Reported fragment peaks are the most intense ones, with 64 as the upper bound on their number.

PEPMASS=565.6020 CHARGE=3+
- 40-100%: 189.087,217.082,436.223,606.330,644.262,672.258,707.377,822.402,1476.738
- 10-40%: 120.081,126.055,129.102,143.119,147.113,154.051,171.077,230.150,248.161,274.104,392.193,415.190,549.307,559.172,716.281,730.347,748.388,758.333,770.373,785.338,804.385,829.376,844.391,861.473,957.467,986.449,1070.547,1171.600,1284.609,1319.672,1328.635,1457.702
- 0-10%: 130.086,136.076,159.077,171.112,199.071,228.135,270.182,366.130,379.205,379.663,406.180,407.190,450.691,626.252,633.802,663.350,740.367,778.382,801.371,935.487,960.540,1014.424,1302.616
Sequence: no confident match
Neutral mass: 1693.784 Da

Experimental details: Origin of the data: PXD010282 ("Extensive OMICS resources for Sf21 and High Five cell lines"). Organisms in this study: Spodoptera frugiperda and Trichoplusia ni. Sample conditions: strain: High Five; material: cells; extract: tryptic peptides, high pH reversed-phase prefractionated; method: MaxQuant Andromeda peak list, HCD FTMS. The enzyme used for digestion was trypsin. The peak lists were processed by MaxQuant, which moves fragments of known charge to their 1+ m/z.